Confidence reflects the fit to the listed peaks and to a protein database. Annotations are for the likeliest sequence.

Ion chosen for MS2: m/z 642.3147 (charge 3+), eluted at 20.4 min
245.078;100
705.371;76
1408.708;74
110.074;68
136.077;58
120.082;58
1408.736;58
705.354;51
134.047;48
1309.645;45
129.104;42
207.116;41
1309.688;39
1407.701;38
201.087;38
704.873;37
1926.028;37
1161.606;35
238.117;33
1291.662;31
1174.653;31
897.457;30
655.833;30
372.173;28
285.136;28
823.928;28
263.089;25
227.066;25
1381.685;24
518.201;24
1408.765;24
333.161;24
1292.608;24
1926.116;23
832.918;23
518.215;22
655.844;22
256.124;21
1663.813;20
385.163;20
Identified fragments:
  134.047 y1
  263.089 y2
  518.215 y5
  372.173 b3
  1161.606 b9
  245.078 y2-H2O
  1407.701 y12-H2O
  1291.662 b10-NH3
  207.116 a2
  110.074 imm. H
  120.082 imm. F
  136.077 imm. Y
Sequence: SFHKFHYLTFVPSAED (prob. 90%)
Chemical formula: C92H125N21O25 | Intensity explained: 37% | Source protein: HLA class II histocompatibility antigen, DP alpha 1 chain (HLA-DPA1, P20036) | Location: 175-190 | Protein's organism: Homo sapiens

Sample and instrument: The sample was prepared from Homo sapiens. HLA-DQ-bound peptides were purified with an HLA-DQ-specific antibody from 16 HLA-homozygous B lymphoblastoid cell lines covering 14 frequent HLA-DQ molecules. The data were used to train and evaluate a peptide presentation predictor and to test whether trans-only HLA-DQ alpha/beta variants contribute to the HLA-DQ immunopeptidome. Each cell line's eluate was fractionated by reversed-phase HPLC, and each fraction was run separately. Sample details: run type: fraction series; strain: IHW09013; material: HLA-homozygous B lymphoblastoid cells; medium: RPMI with 15% fetal bovine serum and sodium pyruvate; extract: HLA-DQ-bound peptides (SPVL3 antibody affinity eluate); fraction: RP-HPLC fraction 23. The peptides were analyzed without enzymatic digestion. Instrument of acquisition: TripleTOF 5600.